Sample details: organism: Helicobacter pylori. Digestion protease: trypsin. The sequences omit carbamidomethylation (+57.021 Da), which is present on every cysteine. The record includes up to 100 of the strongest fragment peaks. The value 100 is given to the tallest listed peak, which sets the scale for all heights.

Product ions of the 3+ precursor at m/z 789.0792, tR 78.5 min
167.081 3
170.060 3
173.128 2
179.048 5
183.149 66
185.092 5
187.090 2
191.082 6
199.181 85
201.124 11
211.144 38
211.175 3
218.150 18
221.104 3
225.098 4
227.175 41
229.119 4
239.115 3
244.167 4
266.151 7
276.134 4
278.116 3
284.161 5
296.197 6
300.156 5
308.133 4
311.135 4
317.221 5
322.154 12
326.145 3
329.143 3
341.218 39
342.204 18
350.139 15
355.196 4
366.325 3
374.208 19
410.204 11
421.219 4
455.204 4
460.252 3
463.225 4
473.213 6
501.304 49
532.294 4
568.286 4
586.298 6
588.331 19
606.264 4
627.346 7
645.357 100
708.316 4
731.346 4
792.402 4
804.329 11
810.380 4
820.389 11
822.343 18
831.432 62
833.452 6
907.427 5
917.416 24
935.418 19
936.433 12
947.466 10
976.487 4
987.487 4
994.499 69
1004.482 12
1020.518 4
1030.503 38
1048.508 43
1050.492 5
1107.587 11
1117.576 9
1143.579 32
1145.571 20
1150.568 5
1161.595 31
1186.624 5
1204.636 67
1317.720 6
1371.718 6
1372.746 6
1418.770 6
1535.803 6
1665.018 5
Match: IIDAYFSHTIPIYWGSPSVAK, probability 50%; else ILDAYFSHTIPIYWGSPSVAK, probability 50%
Assigned peaks, taking the likeliest candidate:
mz,ion
167.081,int. SP-H2O
183.149,int. IP-CO
185.092,int. SP
199.181,a2
201.124,y2-NH3
211.144,int. IP
218.150,y2
221.104,int. HT-H2O
225.098,int. SH
227.175,b2
229.119,int. ID
239.115,int. HT
266.151,int. PSV-H2O
284.161,int. PSV
300.156,int. IDA
308.133,int. SHT-H2O
317.221,y3
326.145,int. SHT
329.143,int. GSPS
342.204,b3
355.196,int. PSVA
374.208,int. PIY
473.213,int. FSHT
501.304,y5
588.331,y6
627.346,y7-H2O
645.357,y7
792.402,b7-H2O
831.432,y8
947.466,b8
976.487,y9-H2O
994.499,y9
1020.518,a9
1030.503,b9-H2O
1048.508,b9
1107.587,y10
1117.576,y20-H2O 2+
1143.579,b10-H2O
1161.595,b10
1186.624,y11-H2O
1204.636,y11
1317.720,y12
1371.718,b12
1418.770,y13